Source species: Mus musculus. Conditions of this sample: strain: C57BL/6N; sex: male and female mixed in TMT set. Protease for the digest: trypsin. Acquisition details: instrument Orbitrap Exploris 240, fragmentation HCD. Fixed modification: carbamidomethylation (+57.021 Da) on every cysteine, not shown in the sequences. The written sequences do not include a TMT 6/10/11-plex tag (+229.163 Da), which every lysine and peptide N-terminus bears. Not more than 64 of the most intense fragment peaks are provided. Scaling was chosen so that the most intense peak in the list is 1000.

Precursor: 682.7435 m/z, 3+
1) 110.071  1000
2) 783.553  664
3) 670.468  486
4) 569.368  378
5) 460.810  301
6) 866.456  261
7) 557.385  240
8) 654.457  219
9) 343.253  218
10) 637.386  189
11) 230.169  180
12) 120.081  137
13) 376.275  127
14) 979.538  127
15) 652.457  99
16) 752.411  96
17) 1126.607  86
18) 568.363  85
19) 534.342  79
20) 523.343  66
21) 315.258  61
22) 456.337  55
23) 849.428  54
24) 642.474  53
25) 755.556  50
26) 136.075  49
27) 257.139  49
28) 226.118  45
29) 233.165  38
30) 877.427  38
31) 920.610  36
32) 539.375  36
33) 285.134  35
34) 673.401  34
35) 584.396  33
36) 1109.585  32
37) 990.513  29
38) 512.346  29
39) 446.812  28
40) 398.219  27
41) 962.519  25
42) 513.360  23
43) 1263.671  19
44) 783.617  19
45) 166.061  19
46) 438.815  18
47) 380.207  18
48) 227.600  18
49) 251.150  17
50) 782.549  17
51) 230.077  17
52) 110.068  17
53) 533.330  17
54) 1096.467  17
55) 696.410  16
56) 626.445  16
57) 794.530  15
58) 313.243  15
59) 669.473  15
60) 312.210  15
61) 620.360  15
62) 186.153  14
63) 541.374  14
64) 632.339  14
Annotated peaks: y1 = 376.275, y2 = 523.343, y3 = 637.386, y4 = 752.411, y5 = 866.456, y6 = 979.538, y7 = 1126.607, y8 = 1263.671, y8 2+ = 632.339, b1 = 343.253, b2 = 456.337, b3 = 557.385, b4 = 670.468, b5 = 783.553, b6 = 920.610, b6 2+ = 460.810, b7 2+ = 534.342, y3-NH3 = 620.360, y5-NH3 = 849.428, y6-NH3 = 962.519, y7-NH3 = 1109.585, b3-H2O = 539.375, b4-H2O = 652.457, b10-H2O 2+ = 696.410, a1 = 315.258, a4 = 642.474, a5 = 755.556, int(ND) = 230.077, int(IH) = 251.150, int(HF-CO) = 257.139, int(HF) = 285.134, int(IHF) = 398.219, immonium H = 110.071, immonium F = 120.081, tag ion = 230.169
Candidates, best first:
- LLTIIHFINDNFK | 0.99
Molecular formula: C92[13C]8H158N20[15N]2O23
Monoisotopic mass: 2045.2079 Da
Taxon: Mus musculus
Precursor neutral mass: 2045.209 Da